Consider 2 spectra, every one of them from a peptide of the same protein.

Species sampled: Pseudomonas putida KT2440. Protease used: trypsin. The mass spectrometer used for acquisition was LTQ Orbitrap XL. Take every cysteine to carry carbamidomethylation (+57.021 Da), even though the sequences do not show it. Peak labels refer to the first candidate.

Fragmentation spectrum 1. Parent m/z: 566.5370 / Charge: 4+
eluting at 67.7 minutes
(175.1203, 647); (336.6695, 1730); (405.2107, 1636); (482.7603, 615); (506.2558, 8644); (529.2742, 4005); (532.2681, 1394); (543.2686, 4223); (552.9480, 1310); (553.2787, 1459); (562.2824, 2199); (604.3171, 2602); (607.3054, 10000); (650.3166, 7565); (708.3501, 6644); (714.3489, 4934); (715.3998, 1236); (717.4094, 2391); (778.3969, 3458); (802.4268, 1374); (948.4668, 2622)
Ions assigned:
- y1 +R, 175.1203
- y3 +TE, 405.2107
- y4 +T, 506.2558
- y5 +T, 607.3054
- y6 +T, 708.3501
- y9^2 +AGK, 482.7603
- b5, 604.3171
- b6 +I, 717.4094
- b8 +CA, 948.4668
- b9^2 +H, 543.2686
- b11^2 +VD, 650.3166
- b13^2 +AG, 714.3489
- b14^2 +K, 778.3969
- b15^3 +T, 552.9480
- prec-NH3^4, 562.2824
- b15^3 13C, 553.2787
ID: YRNIGICAHVDAGKTTTTER (0.99)

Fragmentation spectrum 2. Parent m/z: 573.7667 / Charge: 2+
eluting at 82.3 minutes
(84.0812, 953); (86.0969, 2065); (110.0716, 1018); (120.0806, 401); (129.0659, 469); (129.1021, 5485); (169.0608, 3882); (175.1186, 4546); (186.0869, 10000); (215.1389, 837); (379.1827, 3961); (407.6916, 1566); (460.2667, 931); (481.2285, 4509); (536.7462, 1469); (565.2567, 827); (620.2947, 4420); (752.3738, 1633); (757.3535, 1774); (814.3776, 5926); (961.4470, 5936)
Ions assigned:
- y1 +R, 175.1186
- y3 +WV, 460.2667
- y4 +C, 620.2947
- y5 +H, 757.3535
- y5^2, 379.1827
- y6 +G, 814.3776
- y6^2, 407.6916
- y7 +F, 961.4470
- y7^2, 481.2285
- b2 +GQ, 186.0869
- y8-NH3^2, 536.7462
- b2-NH3, 169.0608
- prec-NH3^2, 565.2567
- H immonium, 110.0716
- F immonium, 120.0806
ID: GQFGHCWVR (0.99)

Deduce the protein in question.
Elongation factor G 1 (fusA, Q88QN8).

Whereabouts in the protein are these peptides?
YRNIGICAHVDAGKTTTTER (10-29), GQFGHCWVR (522-530).

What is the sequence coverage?
29 of 715 amino acid residues (4%).